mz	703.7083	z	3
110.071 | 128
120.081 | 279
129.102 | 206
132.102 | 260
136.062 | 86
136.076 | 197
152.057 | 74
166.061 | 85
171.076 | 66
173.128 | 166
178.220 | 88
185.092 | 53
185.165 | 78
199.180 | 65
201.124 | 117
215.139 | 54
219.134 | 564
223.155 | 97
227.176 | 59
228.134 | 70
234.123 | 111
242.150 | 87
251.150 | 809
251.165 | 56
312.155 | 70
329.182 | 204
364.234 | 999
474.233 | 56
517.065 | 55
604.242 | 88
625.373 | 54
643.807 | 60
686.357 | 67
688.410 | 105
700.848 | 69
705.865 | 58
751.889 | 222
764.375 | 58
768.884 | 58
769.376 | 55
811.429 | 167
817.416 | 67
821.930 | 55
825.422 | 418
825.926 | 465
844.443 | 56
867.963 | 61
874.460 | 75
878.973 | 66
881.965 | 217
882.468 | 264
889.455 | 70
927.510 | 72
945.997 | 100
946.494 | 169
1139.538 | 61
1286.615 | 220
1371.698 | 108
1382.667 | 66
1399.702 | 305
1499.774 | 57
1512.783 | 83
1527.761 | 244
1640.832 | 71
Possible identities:
1. LHLPNLTEEQRNGFIQSL [0.90]
Modifications: none; Source protein: Immunoglobulin G-binding protein A (spa, P38507); Neutral mass: 2108.103 Da; Order not shown by the fragments: L1-H2, P4-L6, T7-G13
Annotated peaks: 364.234 b(3) | 251.150 b(2) | 219.134 y(2) | 825.926 b(14)++ M+1 | 825.422 b(14)++ | 120.081 F immonium | 882.468 b(15)++ M+1 | 132.102 y(1) | 751.889 b(13)++ | 881.965 b(15)++ | 329.182 y(3)-H2O | 946.494 b(16)++ M+1 | 110.071 H immonium | 201.124 y(2)-H2O | 688.410 b(6) | 945.997 b(16)++ | 223.155 a(2) | 242.150 IQ internal | 228.134 NL internal | 215.139 LT internal

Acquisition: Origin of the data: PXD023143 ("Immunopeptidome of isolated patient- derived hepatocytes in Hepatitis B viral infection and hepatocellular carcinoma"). Sample: Homo sapiens. The peptides went into the measurement without being digested by a protease. The mass spectrometer used was Orbitrap Fusion Lumos, with HCD as the fragmentation method.